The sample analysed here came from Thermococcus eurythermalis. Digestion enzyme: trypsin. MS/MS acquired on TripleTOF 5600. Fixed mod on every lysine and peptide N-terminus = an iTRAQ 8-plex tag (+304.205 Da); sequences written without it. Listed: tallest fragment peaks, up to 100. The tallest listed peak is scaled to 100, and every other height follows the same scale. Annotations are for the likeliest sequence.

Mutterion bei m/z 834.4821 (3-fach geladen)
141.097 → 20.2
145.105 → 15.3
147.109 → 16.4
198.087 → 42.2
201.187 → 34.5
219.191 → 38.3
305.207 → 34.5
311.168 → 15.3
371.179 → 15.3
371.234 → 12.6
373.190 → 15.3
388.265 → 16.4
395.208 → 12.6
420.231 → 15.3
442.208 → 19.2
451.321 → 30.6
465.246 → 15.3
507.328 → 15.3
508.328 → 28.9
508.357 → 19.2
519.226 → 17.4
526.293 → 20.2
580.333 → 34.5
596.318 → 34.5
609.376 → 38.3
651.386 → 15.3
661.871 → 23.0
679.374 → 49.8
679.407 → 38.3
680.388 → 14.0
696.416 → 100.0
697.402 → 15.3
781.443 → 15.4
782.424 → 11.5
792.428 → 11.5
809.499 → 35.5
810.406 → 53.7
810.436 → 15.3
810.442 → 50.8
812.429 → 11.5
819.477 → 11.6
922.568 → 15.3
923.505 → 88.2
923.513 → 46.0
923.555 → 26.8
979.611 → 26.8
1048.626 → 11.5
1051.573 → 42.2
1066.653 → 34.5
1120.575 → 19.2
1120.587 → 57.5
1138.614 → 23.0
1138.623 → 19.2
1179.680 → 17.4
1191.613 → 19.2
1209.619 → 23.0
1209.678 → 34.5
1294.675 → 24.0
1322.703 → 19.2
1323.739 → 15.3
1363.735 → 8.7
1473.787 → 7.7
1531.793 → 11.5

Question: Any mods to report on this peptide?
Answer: Nope.

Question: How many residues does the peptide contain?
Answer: It contains 19 residues.

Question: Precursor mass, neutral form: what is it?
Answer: The m/z less the proton mass (1.00728), all multiplied by 3, is 2500.424 Da.

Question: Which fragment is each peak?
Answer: [(451.321, "y1"), (609.376, "y3"), (696.416, "y4"), (809.499, "y5"), (979.611, "y7"), (1066.653, "y8"), (580.333, "b3"), (810.436, "b5"), (923.513, "b6"), (1051.573, "b7"), (1138.614, "b8"), (1322.703, "b10"), (1048.626, "y8-18"), (792.428, "b5-18"), (1120.587, "b8-18"), (1191.613, "b9-18"), (373.190, "int. MLQ")]

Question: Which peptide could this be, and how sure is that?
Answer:
1. TSSVMLQSALISGLLSTGK, 0.99

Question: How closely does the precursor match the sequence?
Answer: m/z calculated: 834.4871. Resulting error: -6.0 ppm.

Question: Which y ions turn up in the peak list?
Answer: y1, y3, y4, y5, y7 and y8.

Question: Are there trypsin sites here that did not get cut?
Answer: The peptide contains none.